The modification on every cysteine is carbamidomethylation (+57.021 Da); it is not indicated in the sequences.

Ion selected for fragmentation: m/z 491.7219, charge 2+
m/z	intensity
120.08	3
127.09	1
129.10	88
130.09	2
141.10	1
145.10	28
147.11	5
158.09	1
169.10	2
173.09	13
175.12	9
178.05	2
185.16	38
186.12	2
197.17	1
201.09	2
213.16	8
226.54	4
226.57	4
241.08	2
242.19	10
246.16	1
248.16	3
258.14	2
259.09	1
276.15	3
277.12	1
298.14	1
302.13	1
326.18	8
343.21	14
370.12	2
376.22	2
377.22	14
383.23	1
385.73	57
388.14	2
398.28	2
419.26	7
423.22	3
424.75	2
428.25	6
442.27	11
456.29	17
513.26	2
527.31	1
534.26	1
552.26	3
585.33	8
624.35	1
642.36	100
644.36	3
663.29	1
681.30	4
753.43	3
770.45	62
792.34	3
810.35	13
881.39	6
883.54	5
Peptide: TAEEEFEK, probable
Modified residues: none | Mass error: +0.1 ppm | Cleavages seen: 7 of 7 | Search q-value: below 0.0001 | Protein: Cellobiose phosphorylase (Ferpe_0816, H9UBN9) | Order taken from the database: none
Fragment ions: [(147.11, "y1"), (276.15, "y2"), (423.22, "y3"), (552.26, "y4"), (681.30, "y5"), (810.35, "y6"), (881.39, "y7"), (173.09, "b2"), (302.13, "b3"), (129.10, "y1-H2O"), (130.09, "y1-NH3"), (258.14, "y2-H2O"), (534.26, "y4-H2O"), (663.29, "y5-H2O"), (792.34, "y6-H2O"), (145.10, "a2"), (120.08, "Imm-F")]

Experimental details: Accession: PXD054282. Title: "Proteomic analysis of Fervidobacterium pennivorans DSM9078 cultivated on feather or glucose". In terms of species, the sample is from Fervidobacterium pennivorans DSM 9078. Recorded for this sample: strain: DSM 9078; genome: CP003260. Digestion of the proteins employed trypsin. Spectra were acquired on Orbitrap Exploris 480.